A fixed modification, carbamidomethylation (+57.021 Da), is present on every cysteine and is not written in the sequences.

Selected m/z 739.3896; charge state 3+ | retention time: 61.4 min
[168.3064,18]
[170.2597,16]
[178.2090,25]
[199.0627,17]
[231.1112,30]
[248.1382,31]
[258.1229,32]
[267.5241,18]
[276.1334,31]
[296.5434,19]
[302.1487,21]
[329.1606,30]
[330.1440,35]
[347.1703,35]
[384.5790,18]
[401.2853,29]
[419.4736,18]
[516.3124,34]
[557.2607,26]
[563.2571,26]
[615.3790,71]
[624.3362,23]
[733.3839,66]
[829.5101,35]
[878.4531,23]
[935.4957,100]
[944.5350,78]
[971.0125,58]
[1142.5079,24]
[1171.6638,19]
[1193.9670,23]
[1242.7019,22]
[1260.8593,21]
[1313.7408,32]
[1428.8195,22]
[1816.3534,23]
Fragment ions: 401.2853: y3 +LLR | 516.3124: y4 +D | 615.3790: y5 +V | 829.5101: y7 +TI | 944.5350: y8 +D | 1171.6638: y10 +NL | 1242.7019: y11 +A | 1313.7408: y12 +A | 935.4957: y17^2+ | 971.0125: y18^2+ +A | 276.1334: b2 +QF | 347.1703: b3 +A | 878.4531: y16-NH3^2+ | 258.1229: b2-H2O | 329.1606: b3-H2O | 330.1440: b3-NH3 | 1142.5079: b11-NH3 | 248.1382: a2 | 733.3839: prec-H2O^3+
Best candidate: QFAPSEDKAANLDTIVDLLR
Match probability: 99%
Other possibilities: nothing close
Calculated mass: 2215.1485 Da; Share of listed intensity explained: 68%; Bond coverage: 10 of 19; Protein match: Nitrilase/cyanide hydratase and apolipoprotein N-acyltransferase (MSMEG_3347, A0QXL6); Position in protein: 9-28; Taxon: Mycolicibacterium smegmatis; Cleavage: one end was not made by the enzyme; Order not fixed by the main ion series: Q1-F2, P4-K8, N11-L12, T14-I15, L18-R20

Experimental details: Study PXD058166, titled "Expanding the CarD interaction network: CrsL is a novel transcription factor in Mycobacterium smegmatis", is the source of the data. Organism of origin: Mycolicibacterium smegmatis. Anti-FLAG M2 resin immunoprecipitation from lysates, elution with 3x FLAG peptide, tryptic digestion; nanoLC on Acclaim PepMap100 50 cm column coupled to Orbitrap Fusion Lumos, label-free. Sample details: material: cells; genotype: wild type (untagged); time: stationary phase (24 h); medium: Middlebrook 7H9 with 0.2% glycerol and 0.05% Tween 80; extract: anti-FLAG immunoprecipitation eluate. Enzymatic digestion was performed using trypsin. The measurements used Orbitrap Fusion Lumos as the mass spectrometer and HCD for fragmentation.